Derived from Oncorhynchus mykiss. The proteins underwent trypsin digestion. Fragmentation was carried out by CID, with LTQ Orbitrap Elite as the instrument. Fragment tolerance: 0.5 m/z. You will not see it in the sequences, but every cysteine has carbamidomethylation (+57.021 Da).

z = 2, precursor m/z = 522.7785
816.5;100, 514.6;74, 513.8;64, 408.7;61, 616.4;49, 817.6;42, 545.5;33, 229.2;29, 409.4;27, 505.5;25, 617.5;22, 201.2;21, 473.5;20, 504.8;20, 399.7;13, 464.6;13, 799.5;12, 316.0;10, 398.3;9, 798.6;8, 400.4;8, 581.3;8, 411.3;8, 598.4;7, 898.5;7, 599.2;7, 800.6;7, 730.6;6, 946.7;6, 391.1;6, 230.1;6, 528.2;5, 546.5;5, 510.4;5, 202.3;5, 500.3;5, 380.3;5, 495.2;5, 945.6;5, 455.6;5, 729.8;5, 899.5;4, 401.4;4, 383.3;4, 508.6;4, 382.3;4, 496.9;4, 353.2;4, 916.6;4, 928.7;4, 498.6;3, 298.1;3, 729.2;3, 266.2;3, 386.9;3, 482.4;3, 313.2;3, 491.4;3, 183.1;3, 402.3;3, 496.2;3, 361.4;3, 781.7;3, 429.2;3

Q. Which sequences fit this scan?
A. VESLAFNHK
Certainty: 99%
Not ruled out: n/a

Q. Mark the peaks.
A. a2 = 201.2, b2 = 229.2, y2-H2O = 266.2, b3-H2O = 298.1, b3 = 316.0, y3-H2O = 380.3, y3 = 398.3, y7-H2O 2+ = 399.7, y7 2+ = 408.7, b4-H2O = 411.3, b4 = 429.2, y8 2+ = 473.5, b5 = 500.3, prec-H2O 2+ = 513.8, y4 = 545.5, y4 iso1 = 546.5, y5 = 616.4, y5 iso1 = 617.5, y7-NH3 = 799.5, y7-NH3 iso1 = 800.6, y7 = 816.5, y7 iso1 = 817.6, b8 = 898.5, b8 iso1 = 899.5, y8 = 945.6

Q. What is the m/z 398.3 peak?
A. The ion at m/z 398.3 is y3, corresponding to the last 3 residues (NHK), charge 1+.